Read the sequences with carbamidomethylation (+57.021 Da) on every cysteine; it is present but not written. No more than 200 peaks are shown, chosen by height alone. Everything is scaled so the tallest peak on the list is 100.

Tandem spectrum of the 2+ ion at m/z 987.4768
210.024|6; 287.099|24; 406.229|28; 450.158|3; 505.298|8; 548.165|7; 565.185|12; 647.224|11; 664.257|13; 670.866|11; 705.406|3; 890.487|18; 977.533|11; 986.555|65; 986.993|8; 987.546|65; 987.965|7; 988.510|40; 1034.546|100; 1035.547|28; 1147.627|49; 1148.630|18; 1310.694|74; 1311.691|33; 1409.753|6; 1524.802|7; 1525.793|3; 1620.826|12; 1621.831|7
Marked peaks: 287.099 b3, 406.229 y4, 450.158 b4, 505.298 y5, 548.165 b5-NH3, 565.185 b5, 647.224 b6-NH3, 664.257 b6, 705.406 y7, 890.487 y9, 977.533 y10, 1034.546 y11, 1035.547 y11 13C, 1147.627 y12, 1148.630 y12 13C, 1310.694 y13, 1311.691 y13 13C, 1409.753 y14, 1524.802 y15, 1525.793 y15 13C
Suggested sequence: DGNYDVYLGSGQSLVTGTK
Confidence: 99%
Mods: none
Explained intensity: 67%
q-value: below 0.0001

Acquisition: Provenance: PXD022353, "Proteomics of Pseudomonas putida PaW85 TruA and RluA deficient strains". The specimen is from Pseudomonas putida KT2440. Sample conditions: strain: PaW85 (KT2440 isogenic); material: whole cells; genotype: rluA deletion; medium: M9 glucose + casamino acids; time: mid-log phase. The digesting enzyme was trypsin. Spectra were acquired on LTQ Orbitrap XL.